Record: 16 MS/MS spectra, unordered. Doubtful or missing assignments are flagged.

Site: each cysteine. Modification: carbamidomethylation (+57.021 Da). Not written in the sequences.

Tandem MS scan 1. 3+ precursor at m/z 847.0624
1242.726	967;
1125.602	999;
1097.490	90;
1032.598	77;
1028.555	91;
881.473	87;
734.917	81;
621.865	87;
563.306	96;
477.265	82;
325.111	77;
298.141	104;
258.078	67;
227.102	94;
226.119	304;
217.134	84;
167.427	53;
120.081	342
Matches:
1. (pyro)-QGSSPEAGANAGDAAFPFGSLFSGVSK, low, 60%
2. anything else, low, 40%
Peaks accounted for:
1242.726	967 = unknown;
1125.602	999 = y11;
1097.490	90 = unknown;
1032.598	77 = unknown;
1028.555	91 = y10;
881.473	87 = y9;
734.917	81 = unknown;
621.865	87 = unknown;
563.306	96 = y11 2+;
477.265	82 = y5;
325.111	77 = b4-H2O;
298.141	104 = internal-PEA;
258.078	67 = unknown;
227.102	94 = internal-PE;
226.119	304 = unknown;
217.134	84 = unknown;
167.427	53 = unknown;
120.081	342 = immonium F

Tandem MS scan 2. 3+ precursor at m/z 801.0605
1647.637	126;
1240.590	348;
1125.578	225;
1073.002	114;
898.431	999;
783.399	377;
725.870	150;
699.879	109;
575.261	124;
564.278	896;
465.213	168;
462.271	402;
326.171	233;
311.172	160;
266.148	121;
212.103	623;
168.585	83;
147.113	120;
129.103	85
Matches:
1. (pyro)-QAAPNVVSSNPLDNLDFSSPAFK, high, 90%
Peaks accounted for:
1647.637	126 = unknown;
1240.590	348 = y11;
1125.578	225 = y10;
1073.002	114 = unknown;
898.431	999 = y8;
783.399	377 = y7;
725.870	150 = y13 2+;
699.879	109 = unknown;
575.261	124 = unknown;
564.278	896 = b6;
465.213	168 = b5;
462.271	402 = y4;
326.171	233 = internal-PLD;
311.172	160 = internal-PNV;
266.148	121 = y5-H2O 2+;
212.103	623 = internal-PN;
168.585	83 = unknown;
147.113	120 = y1;
129.103	85 = y1-H2O

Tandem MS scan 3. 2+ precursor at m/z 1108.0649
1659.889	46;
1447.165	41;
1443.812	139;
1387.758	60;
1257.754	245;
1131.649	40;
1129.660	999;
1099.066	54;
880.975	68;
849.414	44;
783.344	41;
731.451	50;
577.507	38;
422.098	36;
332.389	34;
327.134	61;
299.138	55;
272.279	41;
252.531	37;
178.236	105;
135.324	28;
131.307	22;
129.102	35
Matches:
1. YYETSQGEKPSLTGVVLTSR, high, 90%
Peaks accounted for:
1659.889	46 = unknown;
1447.165	41 = unknown;
1443.812	139 = y14;
1387.758	60 = unknown;
1257.754	245 = y12;
1131.649	40 = unknown;
1129.660	999 = y11;
1099.066	54 = precursor-H2O 2+;
880.975	68 = unknown;
849.414	44 = unknown;
783.344	41 = unknown;
731.451	50 = unknown;
577.507	38 = unknown;
422.098	36 = unknown;
332.389	34 = unknown;
327.134	61 = b2;
299.138	55 = a2;
272.279	41 = unknown;
252.531	37 = unknown;
178.236	105 = unknown;
135.324	28 = unknown;
131.307	22 = unknown;
129.102	35 = unknown

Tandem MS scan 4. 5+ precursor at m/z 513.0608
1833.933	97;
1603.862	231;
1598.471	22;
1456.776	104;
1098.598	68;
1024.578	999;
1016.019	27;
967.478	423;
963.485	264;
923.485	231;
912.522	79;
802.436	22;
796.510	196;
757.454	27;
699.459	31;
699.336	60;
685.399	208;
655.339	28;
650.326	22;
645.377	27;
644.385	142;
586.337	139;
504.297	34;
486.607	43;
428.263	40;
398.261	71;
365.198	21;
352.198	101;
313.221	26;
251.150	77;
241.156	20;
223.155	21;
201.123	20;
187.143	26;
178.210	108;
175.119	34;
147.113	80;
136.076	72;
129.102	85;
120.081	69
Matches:
1. TIHYVDGGDFGNREDKINELLR, high, 90%
Peaks accounted for:
1833.933	97 = unknown;
1603.862	231 = y13;
1598.471	22 = unknown;
1456.776	104 = y12;
1098.598	68 = unknown;
1024.578	999 = unknown;
1016.019	27 = unknown;
967.478	423 = unknown;
963.485	264 = unknown;
923.485	231 = unknown;
912.522	79 = unknown;
802.436	22 = y13 2+;
796.510	196 = unknown;
757.454	27 = y6;
699.459	31 = unknown;
699.336	60 = unknown;
685.399	208 = unknown;
655.339	28 = unknown;
650.326	22 = unknown;
645.377	27 = unknown;
644.385	142 = y5;
586.337	139 = unknown;
504.297	34 = unknown;
486.607	43 = unknown;
428.263	40 = unknown;
398.261	71 = unknown;
365.198	21 = unknown;
352.198	101 = b3;
313.221	26 = unknown;
251.150	77 = unknown;
241.156	20 = unknown;
223.155	21 = unknown;
201.123	20 = unknown;
187.143	26 = a2;
178.210	108 = unknown;
175.119	34 = y1;
147.113	80 = unknown;
136.076	72 = immonium Y;
129.102	85 = unknown;
120.081	69 = immonium F

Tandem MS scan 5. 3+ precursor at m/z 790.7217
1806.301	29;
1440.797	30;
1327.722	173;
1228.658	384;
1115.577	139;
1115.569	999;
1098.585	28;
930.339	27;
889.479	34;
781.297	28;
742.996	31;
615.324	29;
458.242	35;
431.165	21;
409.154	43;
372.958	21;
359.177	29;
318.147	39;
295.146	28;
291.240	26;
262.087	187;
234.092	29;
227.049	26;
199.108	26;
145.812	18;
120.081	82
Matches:
1. TCFFEGGMLVLPETQDELRK, high, 90%
Peaks accounted for:
1806.301	29 = unknown;
1440.797	30 = y12;
1327.722	173 = y11;
1228.658	384 = y10;
1115.577	139 = unknown;
1115.569	999 = y9;
1098.585	28 = unknown;
930.339	27 = b8;
889.479	34 = y7;
781.297	28 = b7-H2O;
742.996	31 = unknown;
615.324	29 = unknown;
458.242	35 = unknown;
431.165	21 = unknown;
409.154	43 = b3;
372.958	21 = unknown;
359.177	29 = internal-GGML;
318.147	39 = unknown;
295.146	28 = internal-FF;
291.240	26 = unknown;
262.087	187 = b2;
234.092	29 = a2;
227.049	26 = unknown;
199.108	26 = unknown;
145.812	18 = unknown;
120.081	82 = immonium F

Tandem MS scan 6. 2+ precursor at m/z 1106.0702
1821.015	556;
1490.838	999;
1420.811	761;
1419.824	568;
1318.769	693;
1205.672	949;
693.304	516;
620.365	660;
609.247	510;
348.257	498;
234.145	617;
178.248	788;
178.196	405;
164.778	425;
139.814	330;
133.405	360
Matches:
1. FADGACVATLGNTSILSTVVSK, high, 90%
Peaks accounted for:
1821.015	556 = y18;
1490.838	999 = y15;
1420.811	761 = unknown;
1419.824	568 = y14;
1318.769	693 = y13;
1205.672	949 = y12;
693.304	516 = unknown;
620.365	660 = y6;
609.247	510 = unknown;
348.257	498 = unknown;
234.145	617 = y2;
178.248	788 = unknown;
178.196	405 = unknown;
164.778	425 = unknown;
139.814	330 = unknown;
133.405	360 = unknown

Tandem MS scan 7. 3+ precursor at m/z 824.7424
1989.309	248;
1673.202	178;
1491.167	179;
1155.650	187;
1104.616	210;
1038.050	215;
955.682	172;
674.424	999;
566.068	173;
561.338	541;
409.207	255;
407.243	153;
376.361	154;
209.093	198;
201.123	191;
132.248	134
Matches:
1. (pyro)-QPDINTQTPTDSSTDTIITSVVR, low, 60%
2. anything else, low, 40%
Peaks accounted for:
1989.309	248 = unknown;
1673.202	178 = unknown;
1491.167	179 = unknown;
1155.650	187 = unknown;
1104.616	210 = y10;
1038.050	215 = unknown;
955.682	172 = unknown;
674.424	999 = y6;
566.068	173 = unknown;
561.338	541 = y5;
409.207	255 = unknown;
407.243	153 = unknown;
376.361	154 = unknown;
209.093	198 = b2;
201.123	191 = unknown;
132.248	134 = unknown

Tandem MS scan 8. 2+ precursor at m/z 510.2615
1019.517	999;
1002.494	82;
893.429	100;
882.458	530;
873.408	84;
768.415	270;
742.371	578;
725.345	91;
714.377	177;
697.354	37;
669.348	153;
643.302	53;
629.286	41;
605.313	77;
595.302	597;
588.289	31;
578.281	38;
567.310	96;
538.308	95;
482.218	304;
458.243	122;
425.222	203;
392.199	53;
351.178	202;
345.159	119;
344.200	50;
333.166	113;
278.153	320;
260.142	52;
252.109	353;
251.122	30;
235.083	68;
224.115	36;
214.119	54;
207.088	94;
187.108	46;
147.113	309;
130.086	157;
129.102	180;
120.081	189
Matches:
1. HNVMLFMK, very high, 99%
Peaks accounted for:
1019.517	999 = precursor;
1002.494	82 = unknown;
893.429	100 = unknown;
882.458	530 = y7;
873.408	84 = b7;
768.415	270 = y6;
742.371	578 = b6;
725.345	91 = b6-NH3;
714.377	177 = a6;
697.354	37 = unknown;
669.348	153 = y5;
643.302	53 = unknown;
629.286	41 = unknown;
605.313	77 = unknown;
595.302	597 = b5;
588.289	31 = unknown;
578.281	38 = b5-NH3;
567.310	96 = a5;
538.308	95 = y4;
482.218	304 = b4;
458.243	122 = internal-NVML;
425.222	203 = y3;
392.199	53 = internal-MLF;
351.178	202 = b3;
345.159	119 = internal-NVM;
344.200	50 = internal-VML;
333.166	113 = b3-H2O;
278.153	320 = y2;
260.142	52 = y2-H2O;
252.109	353 = b2;
251.122	30 = unknown;
235.083	68 = b2-NH3;
224.115	36 = a2;
214.119	54 = internal-NV;
207.088	94 = unknown;
187.108	46 = unknown;
147.113	309 = y1;
130.086	157 = y1-NH3;
129.102	180 = y1-H2O;
120.081	189 = immonium F

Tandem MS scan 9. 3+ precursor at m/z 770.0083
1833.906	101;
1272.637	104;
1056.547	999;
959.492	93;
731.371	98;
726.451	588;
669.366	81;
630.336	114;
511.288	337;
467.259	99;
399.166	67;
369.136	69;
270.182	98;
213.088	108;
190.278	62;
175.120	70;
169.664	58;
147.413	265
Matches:
1. DSQSGGSGAMSASEPDLTQQGAAR, high, 90%
Peaks accounted for:
1833.906	101 = unknown;
1272.637	104 = y12;
1056.547	999 = y10;
959.492	93 = y9;
731.371	98 = y7;
726.451	588 = unknown;
669.366	81 = unknown;
630.336	114 = y6;
511.288	337 = unknown;
467.259	99 = unknown;
399.166	67 = unknown;
369.136	69 = unknown;
270.182	98 = unknown;
213.088	108 = internal-PD;
190.278	62 = unknown;
175.120	70 = y1;
169.664	58 = unknown;
147.413	265 = unknown

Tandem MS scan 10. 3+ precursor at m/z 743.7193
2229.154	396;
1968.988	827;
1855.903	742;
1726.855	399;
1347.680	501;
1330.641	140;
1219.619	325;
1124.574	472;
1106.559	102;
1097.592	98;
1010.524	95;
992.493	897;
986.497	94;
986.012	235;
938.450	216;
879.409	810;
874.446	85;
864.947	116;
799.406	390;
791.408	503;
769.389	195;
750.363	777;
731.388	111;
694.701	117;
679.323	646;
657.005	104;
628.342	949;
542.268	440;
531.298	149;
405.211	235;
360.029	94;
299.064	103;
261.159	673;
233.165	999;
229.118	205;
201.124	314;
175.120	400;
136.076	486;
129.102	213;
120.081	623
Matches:
1. FLIEEHLQNILEAHHTER, very high, 99%
Peaks accounted for:
2229.154	396 = precursor;
1968.988	827 = y16;
1855.903	742 = y15;
1726.855	399 = y14;
1347.680	501 = y11;
1330.641	140 = y11-NH3;
1219.619	325 = y10;
1124.574	472 = b9;
1106.559	102 = b9-H2O;
1097.592	98 = unknown;
1010.524	95 = b8;
992.493	897 = y8;
986.497	94 = unknown;
986.012	235 = unknown;
938.450	216 = unknown;
879.409	810 = y7;
874.446	85 = unknown;
864.947	116 = unknown;
799.406	390 = y13 2+;
791.408	503 = unknown;
769.389	195 = b6;
750.363	777 = y6;
731.388	111 = b12-H2O 2+;
694.701	117 = y17 3+;
679.323	646 = y5;
657.005	104 = y16 3+;
628.342	949 = unknown;
542.268	440 = y4;
531.298	149 = unknown;
405.211	235 = y3;
360.029	94 = unknown;
299.064	103 = unknown;
261.159	673 = b2;
233.165	999 = a2;
229.118	205 = unknown;
201.124	314 = unknown;
175.120	400 = y1;
136.076	486 = unknown;
129.102	213 = unknown;
120.081	623 = immonium F

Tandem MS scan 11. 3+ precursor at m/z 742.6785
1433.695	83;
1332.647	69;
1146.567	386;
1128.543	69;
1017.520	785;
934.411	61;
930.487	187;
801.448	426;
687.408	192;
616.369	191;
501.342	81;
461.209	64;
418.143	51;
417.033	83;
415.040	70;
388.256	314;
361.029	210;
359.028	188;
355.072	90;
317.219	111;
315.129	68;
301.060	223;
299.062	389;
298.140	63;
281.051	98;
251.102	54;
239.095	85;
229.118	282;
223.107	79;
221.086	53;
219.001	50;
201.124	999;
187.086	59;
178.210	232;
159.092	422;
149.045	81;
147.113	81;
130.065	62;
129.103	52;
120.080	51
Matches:
1. DLSYDQATWESENADIAGLK, very high, 99%
Peaks accounted for:
1433.695	83 = y13;
1332.647	69 = y12;
1146.567	386 = y11;
1128.543	69 = unknown;
1017.520	785 = y10;
934.411	61 = unknown;
930.487	187 = y9;
801.448	426 = y8;
687.408	192 = y7;
616.369	191 = y6;
501.342	81 = y5;
461.209	64 = b4-H2O;
418.143	51 = unknown;
417.033	83 = unknown;
415.040	70 = unknown;
388.256	314 = y4;
361.029	210 = unknown;
359.028	188 = unknown;
355.072	90 = unknown;
317.219	111 = y3;
315.129	68 = internal-DQA;
301.060	223 = unknown;
299.062	389 = unknown;
298.140	63 = b3-H2O;
281.051	98 = unknown;
251.102	54 = internal-SY;
239.095	85 = unknown;
229.118	282 = b2;
223.107	79 = internal-SY-CO;
221.086	53 = unknown;
219.001	50 = unknown;
201.124	999 = a2;
187.086	59 = unknown;
178.210	232 = unknown;
159.092	422 = immonium W;
149.045	81 = unknown;
147.113	81 = y1;
130.065	62 = unknown;
129.103	52 = y1-H2O;
120.080	51 = unknown

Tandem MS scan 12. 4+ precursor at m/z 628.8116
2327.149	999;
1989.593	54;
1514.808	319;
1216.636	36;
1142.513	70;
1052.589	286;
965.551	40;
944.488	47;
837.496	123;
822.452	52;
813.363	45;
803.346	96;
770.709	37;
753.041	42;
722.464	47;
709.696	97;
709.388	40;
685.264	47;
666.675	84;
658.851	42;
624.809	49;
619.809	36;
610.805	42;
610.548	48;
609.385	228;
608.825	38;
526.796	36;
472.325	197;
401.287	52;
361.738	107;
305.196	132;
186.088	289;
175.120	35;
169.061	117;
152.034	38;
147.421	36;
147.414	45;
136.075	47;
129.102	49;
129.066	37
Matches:
1. GQAEESHMKPTTYSQDIHALIR, very high, 99%
Peaks accounted for:
2327.149	999 = y20;
1989.593	54 = unknown;
1514.808	319 = y13;
1216.636	36 = unknown;
1142.513	70 = unknown;
1052.589	286 = y9;
965.551	40 = y8;
944.488	47 = unknown;
837.496	123 = y7;
822.452	52 = unknown;
813.363	45 = unknown;
803.346	96 = unknown;
770.709	37 = unknown;
753.041	42 = unknown;
722.464	47 = y6;
709.696	97 = y18 3+;
709.388	40 = unknown;
685.264	47 = unknown;
666.675	84 = y17 3+;
658.851	42 = y11 2+;
624.809	49 = unknown;
619.809	36 = unknown;
610.805	42 = unknown;
610.548	48 = unknown;
609.385	228 = y5;
608.825	38 = unknown;
526.796	36 = y9 2+;
472.325	197 = y4;
401.287	52 = y3;
361.738	107 = y6 2+;
305.196	132 = y5 2+;
186.088	289 = b2;
175.120	35 = y1;
169.061	117 = b2-NH3;
152.034	38 = unknown;
147.421	36 = unknown;
147.414	45 = unknown;
136.075	47 = immonium Y;
129.102	49 = unknown;
129.066	37 = unknown

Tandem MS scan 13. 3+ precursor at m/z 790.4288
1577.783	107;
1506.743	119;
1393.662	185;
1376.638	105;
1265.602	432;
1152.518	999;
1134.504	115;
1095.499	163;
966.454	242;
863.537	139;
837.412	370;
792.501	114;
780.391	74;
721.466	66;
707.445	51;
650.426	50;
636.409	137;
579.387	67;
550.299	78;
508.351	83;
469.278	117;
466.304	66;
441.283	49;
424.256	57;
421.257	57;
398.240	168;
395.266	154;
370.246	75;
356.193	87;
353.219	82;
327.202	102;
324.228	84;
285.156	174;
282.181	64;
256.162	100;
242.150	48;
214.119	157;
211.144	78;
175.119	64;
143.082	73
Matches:
1. AAAALAPLLALQIGEEGTEEFVR, high, 90%
2. AAAAIAPLLALQIGEEGTEEFVR, very low, 5%
The I/L forms fit the peaks equally well.
Peaks accounted for (top candidate):
1577.783	107 = y14;
1506.743	119 = y13;
1393.662	185 = y12;
1376.638	105 = y12-NH3;
1265.602	432 = y11;
1152.518	999 = y10;
1134.504	115 = y10-H2O;
1095.499	163 = y9;
966.454	242 = y8;
863.537	139 = b10;
837.412	370 = y7;
792.501	114 = b9;
780.391	74 = y6;
721.466	66 = unknown;
707.445	51 = unknown;
650.426	50 = unknown;
636.409	137 = internal-PLLALQ;
579.387	67 = unknown;
550.299	78 = y4;
508.351	83 = internal-PLLAL;
469.278	117 = b6;
466.304	66 = unknown;
441.283	49 = a6;
424.256	57 = unknown;
421.257	57 = y3;
398.240	168 = b5;
395.266	154 = internal-LAPL;
370.246	75 = a5;
356.193	87 = unknown;
353.219	82 = internal-ALAP;
327.202	102 = internal-AAAL;
324.228	84 = internal-PLL;
285.156	174 = b4;
282.181	64 = internal-LAP;
256.162	100 = unknown;
242.150	48 = internal-LQ;
214.119	157 = b3;
211.144	78 = internal-PL;
175.119	64 = y1;
143.082	73 = b2

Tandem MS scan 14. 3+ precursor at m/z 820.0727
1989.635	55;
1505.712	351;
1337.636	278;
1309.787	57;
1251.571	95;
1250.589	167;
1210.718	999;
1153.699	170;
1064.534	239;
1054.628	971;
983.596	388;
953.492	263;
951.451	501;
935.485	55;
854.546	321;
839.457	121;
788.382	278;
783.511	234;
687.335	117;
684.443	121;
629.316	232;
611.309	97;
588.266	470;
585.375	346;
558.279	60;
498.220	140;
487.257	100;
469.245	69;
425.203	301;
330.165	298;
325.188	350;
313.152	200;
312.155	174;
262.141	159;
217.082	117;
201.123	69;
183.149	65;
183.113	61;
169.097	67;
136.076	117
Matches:
1. LSELDAPINPASGELYTVYYDK, very high, 99%
Peaks accounted for:
1989.635	55 = unknown;
1505.712	351 = y13;
1337.636	278 = y11;
1309.787	57 = unknown;
1251.571	95 = unknown;
1250.589	167 = y10;
1210.718	999 = unknown;
1153.699	170 = unknown;
1064.534	239 = y8;
1054.628	971 = unknown;
983.596	388 = unknown;
953.492	263 = b9;
951.451	501 = y7;
935.485	55 = b9-H2O;
854.546	321 = unknown;
839.457	121 = b8;
788.382	278 = y6;
783.511	234 = unknown;
687.335	117 = y5;
684.443	121 = unknown;
629.316	232 = b6;
611.309	97 = b6-H2O;
588.266	470 = y4;
585.375	346 = unknown;
558.279	60 = b5;
498.220	140 = unknown;
487.257	100 = unknown;
469.245	69 = unknown;
425.203	301 = y3;
330.165	298 = b3;
325.188	350 = internal-PIN;
313.152	200 = internal-PASG;
312.155	174 = b3-H2O;
262.141	159 = y2;
217.082	117 = internal-SE;
201.123	69 = b2;
183.149	65 = unknown;
183.113	61 = b2-H2O;
169.097	67 = internal-AP;
136.076	117 = immonium Y

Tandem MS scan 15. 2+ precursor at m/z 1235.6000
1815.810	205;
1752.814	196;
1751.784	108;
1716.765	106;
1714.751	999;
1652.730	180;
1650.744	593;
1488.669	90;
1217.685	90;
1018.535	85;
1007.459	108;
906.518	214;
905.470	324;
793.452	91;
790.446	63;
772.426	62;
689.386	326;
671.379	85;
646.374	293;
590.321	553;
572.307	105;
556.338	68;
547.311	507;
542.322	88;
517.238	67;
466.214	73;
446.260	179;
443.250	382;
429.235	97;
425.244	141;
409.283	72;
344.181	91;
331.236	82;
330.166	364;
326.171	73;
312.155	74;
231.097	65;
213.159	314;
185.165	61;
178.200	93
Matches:
1. VIITEVTPEGNFYAQNIDM(ox)GSR, high, 90%
Peaks accounted for:
1815.810	205 = y16;
1752.814	196 = unknown;
1751.784	108 = unknown;
1716.765	106 = unknown;
1714.751	999 = y15;
1652.730	180 = unknown;
1650.744	593 = unknown;
1488.669	90 = y13;
1217.685	90 = unknown;
1018.535	85 = unknown;
1007.459	108 = y9;
906.518	214 = unknown;
905.470	324 = unknown;
793.452	91 = unknown;
790.446	63 = unknown;
772.426	62 = unknown;
689.386	326 = unknown;
671.379	85 = unknown;
646.374	293 = unknown;
590.321	553 = unknown;
572.307	105 = unknown;
556.338	68 = b5;
547.311	507 = unknown;
542.322	88 = unknown;
517.238	67 = y5-CH4SO;
466.214	73 = y4;
446.260	179 = unknown;
443.250	382 = internal-ITEV;
429.235	97 = unknown;
425.244	141 = unknown;
409.283	72 = b4-H2O;
344.181	91 = internal-ITE;
331.236	82 = unknown;
330.166	364 = internal-TEV;
326.171	73 = internal-ITE-H2O;
312.155	74 = internal-TEV-H2O;
231.097	65 = unknown;
213.159	314 = b2;
185.165	61 = a2;
178.200	93 = unknown

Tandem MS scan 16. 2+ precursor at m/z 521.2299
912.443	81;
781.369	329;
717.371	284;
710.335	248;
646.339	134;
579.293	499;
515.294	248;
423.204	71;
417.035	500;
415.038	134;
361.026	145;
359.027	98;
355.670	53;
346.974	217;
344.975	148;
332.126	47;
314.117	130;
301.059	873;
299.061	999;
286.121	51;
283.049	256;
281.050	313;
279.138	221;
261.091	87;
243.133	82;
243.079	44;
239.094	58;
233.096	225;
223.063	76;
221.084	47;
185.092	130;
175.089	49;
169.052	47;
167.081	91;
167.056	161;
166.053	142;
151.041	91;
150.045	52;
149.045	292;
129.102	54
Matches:
1. EMAMGVM(ox)TR, very high, 99%
Peaks accounted for:
912.443	81 = unknown;
781.369	329 = y7;
717.371	284 = y7-CH4SO;
710.335	248 = y6;
646.339	134 = y6-CH4SO;
579.293	499 = y5;
515.294	248 = y5-CH4SO;
423.204	71 = y3;
417.035	500 = unknown;
415.038	134 = unknown;
361.026	145 = unknown;
359.027	98 = unknown;
355.670	53 = y6 2+;
346.974	217 = unknown;
344.975	148 = unknown;
332.126	47 = b3;
314.117	130 = b3-H2O;
301.059	873 = unknown;
299.061	999 = unknown;
286.121	51 = unknown;
283.049	256 = unknown;
281.050	313 = unknown;
279.138	221 = unknown;
261.091	87 = b2;
243.133	82 = unknown;
243.079	44 = b2-H2O;
239.094	58 = unknown;
233.096	225 = a2;
223.063	76 = unknown;
221.084	47 = unknown;
185.092	130 = unknown;
175.089	49 = unknown;
169.052	47 = unknown;
167.081	91 = unknown;
167.056	161 = unknown;
166.053	142 = unknown;
151.041	91 = unknown;
150.045	52 = unknown;
149.045	292 = unknown;
129.102	54 = unknown

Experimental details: Species in the dataset: Spodoptera frugiperda and Trichoplusia ni. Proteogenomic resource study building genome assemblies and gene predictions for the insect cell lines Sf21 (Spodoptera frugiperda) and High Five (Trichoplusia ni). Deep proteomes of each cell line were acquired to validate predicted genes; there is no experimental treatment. The sample was digested using trypsin. The peak lists were processed by MaxQuant, which moves fragments of known charge to their 1+ m/z.